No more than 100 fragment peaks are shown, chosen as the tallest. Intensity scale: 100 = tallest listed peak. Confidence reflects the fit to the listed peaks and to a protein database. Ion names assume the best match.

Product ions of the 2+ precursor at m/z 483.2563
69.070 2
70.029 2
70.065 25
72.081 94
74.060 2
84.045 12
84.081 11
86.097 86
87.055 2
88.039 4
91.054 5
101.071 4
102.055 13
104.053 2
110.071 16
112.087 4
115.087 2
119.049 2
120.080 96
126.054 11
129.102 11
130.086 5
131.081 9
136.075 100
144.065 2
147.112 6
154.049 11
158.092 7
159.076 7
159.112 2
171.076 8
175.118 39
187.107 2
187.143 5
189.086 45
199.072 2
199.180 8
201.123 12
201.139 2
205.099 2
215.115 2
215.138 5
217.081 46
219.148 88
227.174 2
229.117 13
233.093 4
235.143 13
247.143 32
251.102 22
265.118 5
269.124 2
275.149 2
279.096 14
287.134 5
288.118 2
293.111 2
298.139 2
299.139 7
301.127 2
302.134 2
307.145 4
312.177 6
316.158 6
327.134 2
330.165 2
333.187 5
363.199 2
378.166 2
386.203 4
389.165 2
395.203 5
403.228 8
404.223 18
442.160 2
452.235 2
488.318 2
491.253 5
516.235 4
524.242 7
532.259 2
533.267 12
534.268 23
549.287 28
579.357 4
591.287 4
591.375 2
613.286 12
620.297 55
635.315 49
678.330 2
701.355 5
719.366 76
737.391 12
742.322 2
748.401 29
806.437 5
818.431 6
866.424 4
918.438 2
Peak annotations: 72.081: immonium V, 74.060: immonium T, 84.045: immonium E-H2O, 102.055: immonium E, 112.087: immonium R-NH3, 120.080: immonium F, 158.092: y1-NH3, 175.118: y1, 215.115: y2-NH3, 219.148: a2, 247.143: b2, 288.118: int SEA, 302.134: int EAT, 316.158: y3-NH3, 333.187: y3, 389.165: int SEAT, 404.223: y4, 516.235: y5-NH3, 533.267: y5, 620.297: y6, 701.355: y7-H2O, 719.366: y7, 818.431: y8
Putative IDs:
#1 FVVSEATGR	99%
PTMs: none; Elemental formula: C42H68N12O14; Monoisotopic mass: 964.4978 Da; Mass error: +0.3 ppm; Explained intensity: 42%; Source protein: Uncharacterized protein (MEDL_10751, A0A8S3QKQ5); Location: 50-58; Stretches of unproven order: T7-G8

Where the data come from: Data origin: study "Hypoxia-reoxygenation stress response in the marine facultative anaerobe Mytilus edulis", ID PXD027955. Organism(s): Mytilus edulis. Protein digestion was performed with trypsin. Instrument used: Q Exactive.